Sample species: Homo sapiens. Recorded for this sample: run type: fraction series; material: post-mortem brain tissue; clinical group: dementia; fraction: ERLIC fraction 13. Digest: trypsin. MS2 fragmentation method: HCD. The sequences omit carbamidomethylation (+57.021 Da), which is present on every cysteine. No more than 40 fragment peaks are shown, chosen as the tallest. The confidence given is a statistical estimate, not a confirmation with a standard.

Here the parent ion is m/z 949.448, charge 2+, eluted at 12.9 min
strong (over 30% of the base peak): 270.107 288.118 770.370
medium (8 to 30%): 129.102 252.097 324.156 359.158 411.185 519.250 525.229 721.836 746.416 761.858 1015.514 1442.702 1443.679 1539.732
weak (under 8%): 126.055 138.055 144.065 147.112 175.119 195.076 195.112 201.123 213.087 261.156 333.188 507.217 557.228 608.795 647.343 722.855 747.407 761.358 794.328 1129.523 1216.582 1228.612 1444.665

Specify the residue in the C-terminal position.
R (arginine).

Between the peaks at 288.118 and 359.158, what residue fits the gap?
A residue mass of 71.037, that of alanine (A), matches the observed gap of 71.040.

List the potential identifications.
[Acetyl]-TSGAPPESNPGDVKGEGTR
Certainty: 0.99

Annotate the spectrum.
144.065 b1; 175.119 y1; 195.112 int(PP); 213.087 b2-18; 270.107 b3-18; 288.118 b3; 324.156 int(PPE); 333.188 y3; 359.158 b4; 411.185 int(PPES); 519.250 y5; 525.229 int(PPESN); 608.795 y12(2+); 647.343 y6; 721.836 y14(2+); 746.416 y7; 761.358 y15-18(2+); 761.858 y15-17(2+); 770.370 y15(2+); 1015.514 y10; 1216.582 y12; 1442.702 y14; 1539.732 y15

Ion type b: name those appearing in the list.
b1, b3 and b4.

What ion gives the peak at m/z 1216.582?
That's y12 at m/z 1216.582, in other words the last 12 residues (SNPGDVKGEGTR), charge 1+.

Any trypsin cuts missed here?
The sequence shows 1: after K14.